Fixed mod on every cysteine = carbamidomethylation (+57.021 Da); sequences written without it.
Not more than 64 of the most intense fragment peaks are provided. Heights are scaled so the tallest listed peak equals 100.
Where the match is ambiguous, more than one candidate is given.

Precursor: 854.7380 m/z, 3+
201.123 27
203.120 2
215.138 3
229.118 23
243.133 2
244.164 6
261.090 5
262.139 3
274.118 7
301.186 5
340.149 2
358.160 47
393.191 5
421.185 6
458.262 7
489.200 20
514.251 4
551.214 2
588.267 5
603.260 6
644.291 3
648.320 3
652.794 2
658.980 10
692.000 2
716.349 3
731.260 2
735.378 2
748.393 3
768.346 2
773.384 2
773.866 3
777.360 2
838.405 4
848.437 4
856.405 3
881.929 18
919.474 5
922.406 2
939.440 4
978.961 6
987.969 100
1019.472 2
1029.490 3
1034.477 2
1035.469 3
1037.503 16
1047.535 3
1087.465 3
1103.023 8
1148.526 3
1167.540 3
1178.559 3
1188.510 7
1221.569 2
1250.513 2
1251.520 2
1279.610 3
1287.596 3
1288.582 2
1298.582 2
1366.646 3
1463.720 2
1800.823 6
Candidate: DLEMVPDSMLHSSSERPTFIDR
Certainty: highly likely, 90%
Mods: none
Elemental formula: C108H172N30O38S2
Calculated mass: 2561.1890 Da
Mass error: +1.2 ppm
Explained intensity: 65%
Source protein: Zinc finger protein Eos (IKZF4, Q9H2S9)
Protein positions: 294-315
Neutral mass: 2561.192 Da
Stretches of unproven order: D1-L2, M9-L10, H11-R16, P17-R22
Fragment matches: 201.123 a2, 215.138 internal-LE-CO, 229.118 b2, 243.133 internal-LE, 261.090 internal-EM, 340.149 b3-H2O, 358.160 b3, 489.200 b4, 588.267 b5, 716.349 y12^2, 748.393 y6, 838.405 y14^2, 881.929 y15^2, 939.440 y16^2, 978.961 y17-H2O^2, 987.969 y17^2, 1037.503 y18^2, 1103.023 y19^2, 1167.540 y20^2

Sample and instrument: Derived from Homo sapiens. Experimental condition: strain: K562; treatment: none (nuclear proteome); extract: nuclear extract, FASP digest; method: label-free, SAX fractionation; fraction: SAX pH 3. The protease used was trypsin. Peptide fragmentation: HCD.